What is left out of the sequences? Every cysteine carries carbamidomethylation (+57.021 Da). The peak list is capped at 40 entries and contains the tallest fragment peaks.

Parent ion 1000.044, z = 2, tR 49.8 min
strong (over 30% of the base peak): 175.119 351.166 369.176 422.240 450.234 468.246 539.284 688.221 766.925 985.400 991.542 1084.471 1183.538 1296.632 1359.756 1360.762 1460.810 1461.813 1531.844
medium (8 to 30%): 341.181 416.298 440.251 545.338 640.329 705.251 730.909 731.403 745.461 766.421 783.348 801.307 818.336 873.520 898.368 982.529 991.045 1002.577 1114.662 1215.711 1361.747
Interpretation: (pyro)-QLGSVATGSTLQQSLELKR (confident)
Modified residues: cyclisation to pyroglutamate on the N-terminus
Molecular formula: C85H147N25O30
Explained intensity: 59%
Cleavages seen: 11 of 18
Organism: Homo sapiens
Residues the ladder does not order: Q1-S4, G8-S9, L11-Q12, S14-L15, L17-K18
Interpreted peaks:
| m/z | ion |
|---|---|
| 175.119 | y1 |
| 341.181 | a4 |
| 351.166 | b4-H2O |
| 369.176 | b4 |
| 416.298 | y3 |
| 440.251 | a5 |
| 450.234 | b5-H2O |
| 468.246 | b5 |
| 539.284 | b6 |
| 545.338 | y4 |
| 640.329 | b7 |
| 730.909 | y13 2+ |
| 745.461 | y6 |
| 766.421 | y14 2+ |
| 873.520 | y7 |
| 991.045 | p-H2O 2+ |
| 991.542 | p-NH3 2+ |
| 1114.662 | y9 |
| 1215.711 | y10 |
| 1359.756 | y12 |
| 1360.762 | y12 13C |
| 1460.810 | y13 |
| 1461.813 | y13 13C |
| 1531.844 | y14 |

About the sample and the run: The sample was taken from Homo sapiens. Proteolysis was carried out with trypsin. Acquired with HCD fragmentation.